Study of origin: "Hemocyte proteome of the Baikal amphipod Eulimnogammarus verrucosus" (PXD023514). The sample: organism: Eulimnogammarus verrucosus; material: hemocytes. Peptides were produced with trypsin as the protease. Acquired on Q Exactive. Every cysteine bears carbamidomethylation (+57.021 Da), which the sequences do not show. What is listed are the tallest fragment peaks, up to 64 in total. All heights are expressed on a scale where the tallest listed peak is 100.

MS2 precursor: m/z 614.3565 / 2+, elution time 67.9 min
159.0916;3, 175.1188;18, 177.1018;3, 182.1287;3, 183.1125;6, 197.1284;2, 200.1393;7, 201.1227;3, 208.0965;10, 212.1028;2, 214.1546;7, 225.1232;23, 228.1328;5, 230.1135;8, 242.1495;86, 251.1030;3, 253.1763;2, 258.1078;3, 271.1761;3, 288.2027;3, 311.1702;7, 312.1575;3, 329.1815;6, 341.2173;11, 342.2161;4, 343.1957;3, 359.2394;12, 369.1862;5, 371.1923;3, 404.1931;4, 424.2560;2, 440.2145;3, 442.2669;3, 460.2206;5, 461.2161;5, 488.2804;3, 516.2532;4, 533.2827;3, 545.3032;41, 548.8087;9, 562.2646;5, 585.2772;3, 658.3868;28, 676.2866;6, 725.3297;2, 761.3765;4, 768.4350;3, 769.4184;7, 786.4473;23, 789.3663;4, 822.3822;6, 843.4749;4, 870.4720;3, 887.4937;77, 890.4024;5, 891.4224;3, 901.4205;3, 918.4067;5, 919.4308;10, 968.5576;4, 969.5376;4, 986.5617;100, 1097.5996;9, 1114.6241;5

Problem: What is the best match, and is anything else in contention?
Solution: IQVTQIGEALR, 99%

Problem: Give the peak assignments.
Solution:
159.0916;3 unknown, 175.1188;18 y1, 177.1018;3 unknown, 182.1287;3 unknown, 183.1125;6 internal VT-18, 197.1284;2 unknown, 200.1393;7 internal QV-28, 201.1227;3 internal VT, 208.0965;10 unknown, 212.1028;2 internal TQ-18, 214.1546;7 a2, 225.1232;23 b2-17, 228.1328;5 internal QV, 230.1135;8 internal TQ, 242.1495;86 b2, 251.1030;3 unknown, 253.1763;2 unknown, 258.1078;3 internal GEA, 271.1761;3 y2-17, 288.2027;3 y2, 311.1702;7 internal QVT-18, 312.1575;3 unknown, 329.1815;6 internal QVT, 341.2173;11 b3, 342.2161;4 y3-17, 343.1957;3 internal TQI, 359.2394;12 y3, 369.1862;5 unknown, 371.1923;3 internal IGEA, 404.1931;4 unknown, 424.2560;2 b4-18, 440.2145;3 unknown, 442.2669;3 b4, 460.2206;5 unknown, 461.2161;5 unknown, 488.2804;3 y4, 516.2532;4 unknown, 533.2827;3 unknown, 545.3032;41 y5, 548.8087;9 y10-18^2, 562.2646;5 unknown, 585.2772;3 unknown, 658.3868;28 y6, 676.2866;6 unknown, 725.3297;2 unknown, 761.3765;4 unknown, 768.4350;3 y7-18, 769.4184;7 y7-17, 786.4473;23 y7, 789.3663;4 unknown, 822.3822;6 unknown, 843.4749;4 unknown, 870.4720;3 y8-17, 887.4937;77 y8, 890.4024;5 unknown, 891.4224;3 unknown, 901.4205;3 unknown, 918.4067;5 unknown, 919.4308;10 unknown, 968.5576;4 y9-18, 969.5376;4 y9-17, 986.5617;100 y9, 1097.5996;9 y10-17, 1114.6241;5 y10

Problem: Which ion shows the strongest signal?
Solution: For m/z 986.5617, the assignment is y9: the last 9 residues (VTQIGEALR), charge 1+.

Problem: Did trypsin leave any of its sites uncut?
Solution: It has none.

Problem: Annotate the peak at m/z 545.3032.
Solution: Ion y5 is the peak at m/z 545.3032: the last 5 residues (GEALR), charge 1+.